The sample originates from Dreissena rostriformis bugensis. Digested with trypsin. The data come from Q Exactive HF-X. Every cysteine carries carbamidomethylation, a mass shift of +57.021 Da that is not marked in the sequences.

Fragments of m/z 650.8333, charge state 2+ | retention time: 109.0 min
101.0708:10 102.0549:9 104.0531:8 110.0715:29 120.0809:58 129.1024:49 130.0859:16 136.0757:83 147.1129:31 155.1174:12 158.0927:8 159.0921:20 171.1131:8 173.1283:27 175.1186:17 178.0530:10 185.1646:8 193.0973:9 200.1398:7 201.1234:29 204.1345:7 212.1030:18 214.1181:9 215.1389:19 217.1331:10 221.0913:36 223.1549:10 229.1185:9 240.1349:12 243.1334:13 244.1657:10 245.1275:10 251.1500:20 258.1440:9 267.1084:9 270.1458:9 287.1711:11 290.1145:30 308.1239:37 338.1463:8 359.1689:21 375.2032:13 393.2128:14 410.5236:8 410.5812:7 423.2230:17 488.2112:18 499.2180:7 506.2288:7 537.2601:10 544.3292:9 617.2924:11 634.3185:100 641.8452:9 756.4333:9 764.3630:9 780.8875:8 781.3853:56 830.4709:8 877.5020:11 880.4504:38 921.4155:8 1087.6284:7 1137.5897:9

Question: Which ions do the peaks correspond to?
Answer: y1 +K = 147.1129; y3 +FE = 423.2230; y4 +N = 537.2601; y5 +P = 634.3185; y6 +F = 781.3853; y7 +V = 880.4504; y10 +GSI = 1137.5897; b2 +YG = 221.0913; b3 +S = 308.1239; y1-H2O = 129.1024; y1-NH3 = 130.0859; y2-H2O = 258.1440; y5-NH3 = 617.2924; y6-NH3 = 764.3630; b3-H2O = 290.1145; a2 = 193.0973; int. SI-CO = 173.1283; int. SI = 201.1234; int. PN = 212.1030; int. FP-CO = 217.1331; int. FP = 245.1275; int. FPN = 359.1689; int. PNFE = 488.2112; Imm-E = 102.0549; Imm-F = 120.0809; Imm-Y = 136.0757

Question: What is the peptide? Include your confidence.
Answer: YGSIVFPNFEK (near certain, 99%)

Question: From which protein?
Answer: Alkylglycerone-phosphate synthase (DPMN_078124, A0A9D4BQ83, Dreissena polymorpha), residues 331 to 341.